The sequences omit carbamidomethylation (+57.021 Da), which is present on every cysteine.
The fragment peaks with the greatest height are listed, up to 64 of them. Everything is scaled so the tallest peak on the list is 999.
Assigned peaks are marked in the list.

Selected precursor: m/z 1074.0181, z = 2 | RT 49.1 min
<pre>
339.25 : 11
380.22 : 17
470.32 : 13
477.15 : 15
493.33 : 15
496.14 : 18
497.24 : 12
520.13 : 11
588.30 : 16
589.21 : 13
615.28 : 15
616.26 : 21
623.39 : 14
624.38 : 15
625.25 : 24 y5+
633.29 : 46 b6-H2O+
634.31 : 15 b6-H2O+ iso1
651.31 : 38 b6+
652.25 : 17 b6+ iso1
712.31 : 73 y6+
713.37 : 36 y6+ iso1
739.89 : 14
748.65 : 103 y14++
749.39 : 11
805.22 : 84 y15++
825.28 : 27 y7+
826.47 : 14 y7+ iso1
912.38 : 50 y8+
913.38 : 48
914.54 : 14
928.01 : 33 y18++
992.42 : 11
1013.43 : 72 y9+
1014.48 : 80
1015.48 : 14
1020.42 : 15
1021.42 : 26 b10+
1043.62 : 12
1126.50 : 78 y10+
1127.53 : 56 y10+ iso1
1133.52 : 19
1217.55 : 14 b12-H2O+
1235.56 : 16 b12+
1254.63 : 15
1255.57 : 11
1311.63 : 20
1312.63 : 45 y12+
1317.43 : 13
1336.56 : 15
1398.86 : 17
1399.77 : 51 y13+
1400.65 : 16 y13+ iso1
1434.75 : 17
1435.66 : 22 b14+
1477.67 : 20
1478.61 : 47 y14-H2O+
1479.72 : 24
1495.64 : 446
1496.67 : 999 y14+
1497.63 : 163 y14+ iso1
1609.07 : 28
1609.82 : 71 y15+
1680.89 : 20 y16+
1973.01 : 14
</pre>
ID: YESSALPSGQ(deam)LTSLSEYASR [likely]
Precursor neutral mass: 2146.022 Da

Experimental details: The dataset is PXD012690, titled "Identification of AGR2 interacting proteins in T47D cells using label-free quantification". Species of origin: Homo sapiens. Conditions of this sample: strain: T47D; material: cell lysate pull-down eluate; medium: DMEM high glucose with 10% fetal bovine serum. Enzymatic digestion was performed using trypsin. Mass spectrometer LTQ Orbitrap Velos, fragmentation CID. The fragment scans are low resolution (about ±0.5 m/z).